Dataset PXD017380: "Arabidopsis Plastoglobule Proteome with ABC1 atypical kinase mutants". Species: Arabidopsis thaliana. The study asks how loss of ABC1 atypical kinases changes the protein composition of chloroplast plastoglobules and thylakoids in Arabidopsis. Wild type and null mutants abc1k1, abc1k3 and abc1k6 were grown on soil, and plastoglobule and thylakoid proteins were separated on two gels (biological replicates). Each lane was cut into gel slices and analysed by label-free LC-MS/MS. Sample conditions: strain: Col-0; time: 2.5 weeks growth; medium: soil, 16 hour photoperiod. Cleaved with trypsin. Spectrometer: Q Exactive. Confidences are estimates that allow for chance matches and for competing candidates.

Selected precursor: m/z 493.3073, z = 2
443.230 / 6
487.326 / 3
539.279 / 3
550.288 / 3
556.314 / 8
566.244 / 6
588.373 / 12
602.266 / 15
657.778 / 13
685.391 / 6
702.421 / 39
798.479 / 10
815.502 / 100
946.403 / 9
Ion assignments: y4 487.326, y5 +T 588.373, y6 +N 702.421, y7 +L 815.502, y6-NH3 685.391, y7-NH3 798.479
Peptide: AVLNTNLIK - near certain, 99%
Precursor mass error: +3.3 ppm; Intensity explained: 73%; Bond coverage: 4 of 8; Precursor neutral mass: 984.600 Da; Order not fixed by the main ion series: A1-V2, N6-K9